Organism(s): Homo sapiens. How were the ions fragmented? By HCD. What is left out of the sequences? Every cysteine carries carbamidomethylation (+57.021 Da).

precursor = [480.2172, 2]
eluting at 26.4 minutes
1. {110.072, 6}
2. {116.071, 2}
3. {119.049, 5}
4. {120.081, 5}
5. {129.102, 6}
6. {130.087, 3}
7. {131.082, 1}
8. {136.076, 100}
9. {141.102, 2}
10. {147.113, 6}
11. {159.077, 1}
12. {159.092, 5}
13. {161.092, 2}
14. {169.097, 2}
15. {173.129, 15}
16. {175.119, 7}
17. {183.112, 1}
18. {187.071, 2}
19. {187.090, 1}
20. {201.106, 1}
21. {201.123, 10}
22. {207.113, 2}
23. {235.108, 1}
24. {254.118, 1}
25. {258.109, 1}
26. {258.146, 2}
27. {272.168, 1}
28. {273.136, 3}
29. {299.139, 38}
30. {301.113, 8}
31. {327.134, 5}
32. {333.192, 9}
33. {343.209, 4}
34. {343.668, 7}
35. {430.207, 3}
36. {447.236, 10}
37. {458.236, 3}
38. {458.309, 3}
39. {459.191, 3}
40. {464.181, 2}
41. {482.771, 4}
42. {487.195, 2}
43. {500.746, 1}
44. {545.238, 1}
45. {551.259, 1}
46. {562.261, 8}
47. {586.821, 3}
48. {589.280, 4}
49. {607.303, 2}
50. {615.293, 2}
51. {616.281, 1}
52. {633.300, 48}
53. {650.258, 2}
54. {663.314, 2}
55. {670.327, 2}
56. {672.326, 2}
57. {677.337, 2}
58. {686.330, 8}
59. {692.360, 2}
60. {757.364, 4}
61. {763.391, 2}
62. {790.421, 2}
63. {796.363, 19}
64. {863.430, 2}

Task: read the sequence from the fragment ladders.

The 2+ precursor ion, m/z 480.2172, has neutral mass 958.420 Da.

y series from the C-terminal end, starting value H2O + H+ (19.018):
y1 147.113: +128.095 = K
y2 333.192: +186.079 = W
y3 447.236: +114.044 = N
y4 562.261: +115.025 = D
y5 633.300: +71.039 = A
y6 796.363: +163.063 = Y
MH+ - last y ion: 163.06 = Y

Answer: the peptide is YYADNWK, with calculated mass 958.418 Da.

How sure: secure, 99%
Assignments:
| m/z | ion |
|---|---|
| 136.076 | imm. Y |
| 633.300 | y5 |
| 299.139 | a2 |
| 796.363 | y6 |
| 447.236 | y3 |
| 333.192 | y2 |
| 562.261 | y4 |
| 301.113 | internal ADN |
| 129.102 | y1-H2O |
| 147.113 | y1 |
| 159.092 | imm. W |
| 327.134 | b2 |
| 130.087 | y1-NH3 |
| 430.207 | y3-NH3 |
| 487.195 | internal ADNW |
| 207.113 | internal YA-CO |
| 464.181 | internal YADN |
| 187.071 | internal AD |
| 615.293 | y5-H2O |
| 235.108 | internal YA |
| 159.077 | internal AD-CO |
| 545.238 | y4-NH3 |